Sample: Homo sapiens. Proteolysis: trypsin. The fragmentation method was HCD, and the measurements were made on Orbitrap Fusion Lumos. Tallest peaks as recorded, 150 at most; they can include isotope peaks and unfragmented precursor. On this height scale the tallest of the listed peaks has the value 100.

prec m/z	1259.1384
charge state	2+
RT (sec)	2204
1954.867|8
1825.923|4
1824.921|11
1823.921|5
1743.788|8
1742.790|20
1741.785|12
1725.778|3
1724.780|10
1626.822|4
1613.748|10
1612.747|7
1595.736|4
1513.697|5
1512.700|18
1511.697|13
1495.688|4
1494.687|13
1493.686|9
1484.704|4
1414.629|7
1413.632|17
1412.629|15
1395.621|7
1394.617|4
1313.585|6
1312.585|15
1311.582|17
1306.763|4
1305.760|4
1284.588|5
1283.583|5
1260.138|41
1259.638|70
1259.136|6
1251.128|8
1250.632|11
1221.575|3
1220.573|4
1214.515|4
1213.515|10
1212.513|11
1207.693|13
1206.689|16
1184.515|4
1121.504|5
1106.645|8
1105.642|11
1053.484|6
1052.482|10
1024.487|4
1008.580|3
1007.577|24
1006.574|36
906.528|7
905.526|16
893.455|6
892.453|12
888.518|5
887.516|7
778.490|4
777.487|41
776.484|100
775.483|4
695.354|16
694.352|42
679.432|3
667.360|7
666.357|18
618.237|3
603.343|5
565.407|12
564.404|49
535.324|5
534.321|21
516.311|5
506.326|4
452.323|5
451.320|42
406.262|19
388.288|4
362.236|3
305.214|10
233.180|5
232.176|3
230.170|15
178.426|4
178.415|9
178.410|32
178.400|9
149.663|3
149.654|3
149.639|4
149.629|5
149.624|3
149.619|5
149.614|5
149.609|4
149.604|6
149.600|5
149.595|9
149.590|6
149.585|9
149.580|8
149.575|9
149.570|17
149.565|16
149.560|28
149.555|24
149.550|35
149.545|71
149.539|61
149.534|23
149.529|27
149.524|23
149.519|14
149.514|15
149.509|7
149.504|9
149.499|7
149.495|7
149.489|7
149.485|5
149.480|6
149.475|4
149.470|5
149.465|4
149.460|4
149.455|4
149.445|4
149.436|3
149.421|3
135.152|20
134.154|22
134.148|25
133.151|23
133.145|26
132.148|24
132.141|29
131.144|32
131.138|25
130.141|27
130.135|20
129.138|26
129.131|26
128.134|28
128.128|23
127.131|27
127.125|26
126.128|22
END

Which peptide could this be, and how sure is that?
- (tmtpro)-TQC(cam)PTC(cam)C(cam)VTVTEPDLK(tmtpro) (firm)

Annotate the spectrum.
126.128 (tag reporter) | 127.125 (tag reporter) | 127.131 (tag reporter) | 128.128 (tag reporter) | 128.134 (tag reporter) | 129.131 (tag reporter) | 129.138 (tag reporter) | 130.135 (tag reporter) | 130.141 (tag reporter) | 131.138 (tag reporter) | 131.144 (tag reporter) | 132.141 (tag reporter) | 132.148 (tag reporter) | 133.145 (tag reporter) | 133.151 (tag reporter) | 134.148 (tag reporter) | 134.154 (tag reporter) | 135.152 (tag reporter) | 305.214 (intact tag) | 406.262 (b1) | 451.320 (y1) | 452.323 (y1 isotope) | 506.326 (a2) | 516.311 (b2-H2O) | 534.321 (b2) | 535.324 (b2 isotope) | 564.404 (y2) | 565.407 (y2 isotope) | 618.237 (int(PTC(cam)C(cam)V)) | 666.357 (a3) | 667.360 (a3 isotope) | 679.432 (y3) | 694.352 (b3) | 695.354 (b3 isotope) | 776.484 (y4) | 777.487 (y4 isotope) | 778.490 (y4 2nd isotope) | 887.516 (y5-H2O) | 888.518 (y5-H2O isotope) | 892.453 (b5) | 893.455 (b5 isotope) | 905.526 (y5) | 906.528 (y5 isotope) | 1006.574 (y6) | 1007.577 (y6 isotope) | 1008.580 (y6 2nd isotope) | 1024.487 (a6) | 1052.482 (b6) | 1053.484 (b6 isotope) | 1105.642 (y7) | 1106.645 (y7 isotope) | 1184.515 (a7) | 1206.689 (y8) | 1207.693 (y8 isotope) | 1212.513 (b7) | 1213.515 (b7 isotope) | 1214.515 (b7 2nd isotope) | 1250.632 (precursor-NH3²⁺) | 1251.128 (precursor-NH3²⁺ isotope) | 1259.136 (precursor²⁺) | 1283.583 (a8) | 1284.588 (a8 isotope) | 1305.760 (y9) | 1306.763 (y9 isotope) | 1311.582 (b8) | 1312.585 (b8 isotope) | 1313.585 (b8 2nd isotope) | 1394.617 (b9-H2O) | 1395.621 (b9-H2O isotope) | 1412.629 (b9) | 1413.632 (b9 isotope) | 1414.629 (b9 2nd isotope) | 1493.686 (b10-H2O) | 1494.687 (b10-H2O isotope) | 1495.688 (b10-H2O 2nd isotope) | 1511.697 (b10) | 1512.700 (b10 isotope) | 1513.697 (b10 2nd isotope) | 1612.747 (b11) | 1613.748 (b11 isotope) | 1741.785 (b12) | 1742.790 (b12 isotope) | 1743.788 (b12 2nd isotope) | 1823.921 (y13)

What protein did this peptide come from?
E3 ubiquitin-protein ligase RAD18 (RAD18, Q9NS91), residues 58 to 73.

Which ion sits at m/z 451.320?
m/z 451.320 represents y1, namely the last residue (K), charge 1+.

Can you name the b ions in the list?
b1, b2, b3, b5, b6, b7, b8, b9, b10, b11 and b12.

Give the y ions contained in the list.
y1, y2, y3, y4, y5, y6, y7, y8, y9 and y13.